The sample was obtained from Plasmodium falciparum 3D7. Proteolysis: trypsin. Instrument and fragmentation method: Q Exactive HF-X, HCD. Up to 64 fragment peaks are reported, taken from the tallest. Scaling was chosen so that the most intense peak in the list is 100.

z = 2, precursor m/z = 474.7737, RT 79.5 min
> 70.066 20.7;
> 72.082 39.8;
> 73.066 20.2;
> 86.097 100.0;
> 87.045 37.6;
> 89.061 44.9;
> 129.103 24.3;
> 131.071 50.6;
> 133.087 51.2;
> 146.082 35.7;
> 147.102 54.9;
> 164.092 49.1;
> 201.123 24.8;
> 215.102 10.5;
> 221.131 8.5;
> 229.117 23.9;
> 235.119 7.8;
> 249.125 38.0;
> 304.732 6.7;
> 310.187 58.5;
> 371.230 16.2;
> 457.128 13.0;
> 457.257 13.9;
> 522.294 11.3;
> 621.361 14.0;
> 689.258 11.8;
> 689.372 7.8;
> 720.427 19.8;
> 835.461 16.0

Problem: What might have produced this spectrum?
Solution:
  LDVVDFLK [98%]

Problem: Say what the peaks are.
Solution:
immonium L/I 86.097
immonium V 72.082
a2 201.123
y1-H2O 129.103
b2 229.117
y6 720.427
y7 835.461
y5 621.361
y4 522.294

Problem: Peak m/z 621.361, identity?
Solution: The signal at m/z 621.361 corresponds to y5, namely the last 5 residues (VDFLK), charge 1+.

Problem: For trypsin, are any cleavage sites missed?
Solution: No site was missed.